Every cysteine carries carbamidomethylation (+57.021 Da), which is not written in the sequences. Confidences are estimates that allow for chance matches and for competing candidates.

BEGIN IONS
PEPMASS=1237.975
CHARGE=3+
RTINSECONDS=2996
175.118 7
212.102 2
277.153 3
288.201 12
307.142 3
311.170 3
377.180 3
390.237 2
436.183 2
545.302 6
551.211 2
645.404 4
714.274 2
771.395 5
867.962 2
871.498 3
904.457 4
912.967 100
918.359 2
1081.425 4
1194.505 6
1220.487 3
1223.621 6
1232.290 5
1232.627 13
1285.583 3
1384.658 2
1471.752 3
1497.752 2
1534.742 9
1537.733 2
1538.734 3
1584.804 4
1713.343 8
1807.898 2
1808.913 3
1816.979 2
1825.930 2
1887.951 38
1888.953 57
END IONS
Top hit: LYLVRPEQAAACSTVLDPNVLVTCNRPEQEIR - 90%
Protein match: Ephrin-B1 (EFNB1, P98172)
Location: 78-109
Precursor neutral mass: 3710.903 Da
Fragment ions:
m/z 175.118: y1
m/z 212.102: internal PN
m/z 277.153: b2
m/z 288.201: y2
m/z 311.170: internal PNV
m/z 390.237: b3
m/z 545.302: y4
m/z 645.404: b5
m/z 771.395: y6
m/z 871.498: b7
m/z 904.457: y15-NH3²⁺
m/z 912.967: y15²⁺
m/z 1232.290: precursor-NH3³⁺
m/z 1232.627: precursor-NH3³⁺ isotope
m/z 1285.583: y10-NH3
m/z 1384.658: y11-NH3
m/z 1497.752: y12-NH3
m/z 1807.898: y15-NH3
m/z 1808.913: y15-NH3 isotope
m/z 1887.951: b17
m/z 1888.953: b17 isotope

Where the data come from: Species of origin: Homo sapiens. Sample conditions: clinical group: histologically normal; time: fetal; material: heart; extract: basic reversed-phase peptide fractionation; method: basic reversed-phase fractionation, LTQ Orbitrap Elite; fraction: 18. Proteolytic enzyme: trypsin. Fragmentation | HCD.